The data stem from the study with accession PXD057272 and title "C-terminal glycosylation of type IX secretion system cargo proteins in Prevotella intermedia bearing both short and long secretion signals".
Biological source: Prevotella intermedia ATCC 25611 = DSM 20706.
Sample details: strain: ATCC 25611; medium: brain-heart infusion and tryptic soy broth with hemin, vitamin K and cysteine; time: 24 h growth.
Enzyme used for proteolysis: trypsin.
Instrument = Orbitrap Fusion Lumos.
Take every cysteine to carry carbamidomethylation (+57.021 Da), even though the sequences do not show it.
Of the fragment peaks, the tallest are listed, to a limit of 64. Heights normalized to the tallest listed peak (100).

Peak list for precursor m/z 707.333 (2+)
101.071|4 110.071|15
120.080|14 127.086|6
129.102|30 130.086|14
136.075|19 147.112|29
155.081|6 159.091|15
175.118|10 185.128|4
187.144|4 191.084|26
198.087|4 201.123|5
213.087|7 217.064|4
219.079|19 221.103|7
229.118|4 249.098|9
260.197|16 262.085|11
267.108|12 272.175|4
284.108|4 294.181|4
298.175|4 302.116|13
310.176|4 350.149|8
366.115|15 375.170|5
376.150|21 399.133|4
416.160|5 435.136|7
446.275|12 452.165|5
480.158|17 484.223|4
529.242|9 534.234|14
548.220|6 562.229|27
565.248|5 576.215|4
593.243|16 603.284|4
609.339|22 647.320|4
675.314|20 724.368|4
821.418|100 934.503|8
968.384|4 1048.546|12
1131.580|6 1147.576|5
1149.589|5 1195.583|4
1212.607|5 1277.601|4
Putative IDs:
* M[+15.9949]AM[+15.9949]NIPDYWIK (high, 99%)
Modifications: oxidation on M1 and oxidation on M3 | Formula: C64H96N14O18S2 | Theoretical neutral mass: 1412.6468 Da | Matched intensity: 75% | Bond coverage: 9 of 10 | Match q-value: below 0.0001
Peak identities: 147.112 -> y(1), 260.197 -> y(2), 446.275 -> y(3), 609.339 -> y(4), 724.368 -> y(5), 821.418 -> y(6), 934.503 -> y(7), 1048.546 -> y(8), 1195.583 -> y(9), 219.079 -> b(2), 366.115 -> b(3), 480.158 -> b(4), 593.243 -> b(5), 968.384 -> b(8), 129.102 -> y(1)-H2O, 130.086 -> y(1)-NH3, 1131.580 -> y(9)-CH4SO, 155.081 -> b(2)-CH4SO, 302.116 -> b(3)-CH4SO, 416.160 -> b(4)-CH4SO, 529.242 -> b(5)-CH4SO, 576.215 -> b(5)-NH3, 191.084 -> a(2), 452.165 -> a(4), 565.248 -> a(5), 213.087 -> internal PD, 262.085 -> internal M[+15.9949]N, 350.149 -> internal YW, 375.170 -> internal M[+15.9949]NI, 376.150 -> internal PDY, 562.229 -> internal PDYW, 675.314 -> internal PDYWI, 136.075 -> imm Y, 159.091 -> imm W